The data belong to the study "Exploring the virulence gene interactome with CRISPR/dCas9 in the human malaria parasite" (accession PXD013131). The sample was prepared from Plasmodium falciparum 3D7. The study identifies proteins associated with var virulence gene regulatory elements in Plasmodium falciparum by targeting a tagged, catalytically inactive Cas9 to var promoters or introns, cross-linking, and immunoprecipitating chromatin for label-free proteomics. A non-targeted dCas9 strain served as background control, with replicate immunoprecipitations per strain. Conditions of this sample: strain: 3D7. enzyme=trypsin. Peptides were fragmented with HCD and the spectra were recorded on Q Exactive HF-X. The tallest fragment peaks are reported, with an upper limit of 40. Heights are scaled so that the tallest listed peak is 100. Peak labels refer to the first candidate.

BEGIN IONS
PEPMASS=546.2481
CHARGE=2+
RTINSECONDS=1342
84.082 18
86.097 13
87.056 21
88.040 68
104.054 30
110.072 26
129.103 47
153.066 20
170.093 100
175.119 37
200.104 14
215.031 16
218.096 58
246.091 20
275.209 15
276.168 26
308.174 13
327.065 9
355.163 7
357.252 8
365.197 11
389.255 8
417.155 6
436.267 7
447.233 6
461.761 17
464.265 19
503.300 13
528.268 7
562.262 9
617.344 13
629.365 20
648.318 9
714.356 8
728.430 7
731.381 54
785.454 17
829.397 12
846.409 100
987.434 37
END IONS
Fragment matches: 175.12 (y1), 276.17 (y2), 389.26 (y3), 503.30 (y4), 617.34 (y5), 731.38 (y6), 846.41 (y7), 246.09 (b2), 714.36 (y6-NH3), 87.06 (a1), 218.10 (a2), 86.10 (Imm-L/I), 88.04 (Imm-D), 104.05 (Imm-M)
What it could be: {"NMDNNNITR": "99%"}
Precursor mass error: -0.8 ppm | Bond coverage: 7 of 8 | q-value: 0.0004 | From protein: RNA-binding protein, putative (PF3D7_1110400, Q8IIQ7) | Protein positions: 663-671 | Species: Plasmodium falciparum | Observed mass: 1090.482 Da | Order not fixed by the main ion series: N1-M2